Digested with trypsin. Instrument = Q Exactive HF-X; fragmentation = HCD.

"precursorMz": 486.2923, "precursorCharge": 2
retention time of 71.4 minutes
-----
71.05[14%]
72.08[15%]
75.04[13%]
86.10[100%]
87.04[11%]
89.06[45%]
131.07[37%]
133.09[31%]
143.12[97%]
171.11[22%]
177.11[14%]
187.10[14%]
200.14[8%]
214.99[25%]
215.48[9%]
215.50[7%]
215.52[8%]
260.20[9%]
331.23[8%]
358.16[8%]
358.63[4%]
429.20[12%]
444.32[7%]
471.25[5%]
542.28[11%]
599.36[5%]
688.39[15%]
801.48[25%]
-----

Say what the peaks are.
[(86.10, "Imm-L/I"), (143.12, "a2"), (171.11, "b2"), (260.20, "y2"), (331.23, "y3"), (358.16, "int LDE"), (429.20, "int DEIA"), (444.32, "y4"), (471.25, "int ILDE"), (688.39, "y6"), (801.48, "y7")]

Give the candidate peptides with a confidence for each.
  GILDEIAIK | 0.99

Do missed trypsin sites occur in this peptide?
Missed cleavages: none.

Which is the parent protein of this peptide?
Transcription initiation factor IIF subunit beta, putative (PF3D7_1144600, Q8IHS1), residues 291 to 299.